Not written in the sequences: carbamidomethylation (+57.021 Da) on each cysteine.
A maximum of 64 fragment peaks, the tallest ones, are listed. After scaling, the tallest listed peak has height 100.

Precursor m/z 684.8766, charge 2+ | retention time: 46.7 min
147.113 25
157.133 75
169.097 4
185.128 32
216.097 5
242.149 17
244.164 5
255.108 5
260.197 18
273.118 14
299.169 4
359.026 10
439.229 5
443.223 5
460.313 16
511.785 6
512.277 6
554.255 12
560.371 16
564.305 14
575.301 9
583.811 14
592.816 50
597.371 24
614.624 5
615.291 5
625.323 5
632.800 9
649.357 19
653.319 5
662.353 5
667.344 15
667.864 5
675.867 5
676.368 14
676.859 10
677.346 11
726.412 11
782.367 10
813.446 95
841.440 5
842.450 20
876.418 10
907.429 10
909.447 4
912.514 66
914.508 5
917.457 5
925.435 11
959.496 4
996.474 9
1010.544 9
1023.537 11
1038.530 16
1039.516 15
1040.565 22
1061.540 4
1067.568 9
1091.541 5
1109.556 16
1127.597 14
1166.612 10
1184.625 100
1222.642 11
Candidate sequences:
1) AIGSQVSEHSIIK 0.99
Mods: none
Molecular formula: C59H101N17O20
Calculated mass: 1367.7409 Da
Mass error: -1.6 ppm
Share of listed intensity explained: 73%
Protein's organism: Homo sapiens
Observed mass: 1367.739 Da
Assignments: y11 = 1184.625; y7 = 813.446; a2 = 157.133; y8 = 912.514; y11 2+ = 592.816; b2 = 185.128; y1 = 147.113; y5 = 597.371; y9 = 1040.565; y12 2+ = 649.357; y2 = 260.197; b3 = 242.149; y4 = 460.313; b11 = 1109.556; y10 2+ = 564.305; y10 = 1127.597; internal GSQ = 273.118; y11-H2O 2+ = 583.811; p-NH3 2+ = 676.368; y6 = 726.412; b12 = 1222.642; y9-NH3 = 1023.537; y11-H2O = 1166.612; b10 = 996.474; y9-NH3 2+ = 512.277; y9-H2O 2+ = 511.785; p-H2O 2+ = 675.867; b5-H2O = 439.229; b11-H2O = 1091.541; b7-H2O = 625.323; internal GSQ-H2O = 255.108; internal SQ = 216.097; b9 = 909.447

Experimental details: Source organism: Homo sapiens. Recorded for this sample: strain: NB4; material: cells; medium: RPMI-1640; method: label-free nanoLC-MS/MS, Q Exactive, Top10 HCD. MS/MS fragmentation: HCD.